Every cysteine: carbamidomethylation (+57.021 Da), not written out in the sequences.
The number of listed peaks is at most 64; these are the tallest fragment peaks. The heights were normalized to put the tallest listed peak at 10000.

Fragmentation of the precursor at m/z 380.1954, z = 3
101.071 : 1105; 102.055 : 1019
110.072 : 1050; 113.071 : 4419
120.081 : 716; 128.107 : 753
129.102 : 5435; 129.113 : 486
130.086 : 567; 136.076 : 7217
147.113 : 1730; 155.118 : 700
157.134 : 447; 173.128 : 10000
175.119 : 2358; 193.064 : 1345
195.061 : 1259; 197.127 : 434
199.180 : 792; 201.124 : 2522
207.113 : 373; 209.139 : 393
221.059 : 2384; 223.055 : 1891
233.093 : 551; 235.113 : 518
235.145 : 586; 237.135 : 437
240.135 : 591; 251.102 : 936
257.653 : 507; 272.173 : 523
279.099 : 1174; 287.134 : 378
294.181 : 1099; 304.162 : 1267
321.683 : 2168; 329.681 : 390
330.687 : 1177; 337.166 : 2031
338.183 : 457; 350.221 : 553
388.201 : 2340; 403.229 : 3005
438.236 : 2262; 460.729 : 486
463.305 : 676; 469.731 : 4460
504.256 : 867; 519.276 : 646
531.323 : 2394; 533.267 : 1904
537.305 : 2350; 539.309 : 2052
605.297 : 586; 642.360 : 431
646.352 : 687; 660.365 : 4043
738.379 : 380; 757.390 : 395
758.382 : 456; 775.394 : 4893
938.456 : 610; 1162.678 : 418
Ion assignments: 175.119 is y1 +R; 304.162 is y2 +E; 403.229 is y3 +V; 531.323 is y4 +K; 660.365 is y5 +E; 330.687 is y5^2; 775.394 is y6 +D; 388.201 is y6^2; 938.456 is y7 +Y; 469.731 is y7^2; 201.124 is b2 +TV; 287.134 is y2-17; 257.653 is y4-17^2; 642.360 is y5-18; 321.683 is y5-18^2; 757.390 is y6-18; 460.729 is y7-18^2; 173.128 is a2; 251.102 is int. YD-28; 279.099 is int. YD; 102.055 is immonium E; 129.113 is immonium R; 136.076 is immonium Y
Putative peptide: TVYDEKVER [0.99]
Modifications: none
Bond coverage: 7 of 8
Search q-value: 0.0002
From protein: ABC1 family protein MCP2 (MCP2, Q06567)
Taxon: Saccharomyces cerevisiae
Neutral mass: 1137.564 Da

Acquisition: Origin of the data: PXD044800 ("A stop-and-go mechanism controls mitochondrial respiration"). This sample is of Saccharomyces cerevisiae origin. Experimental condition: material: mitochondria. Digestion was done with trypsin. Measurements were performed with Orbitrap Exploris 480 as the instrument.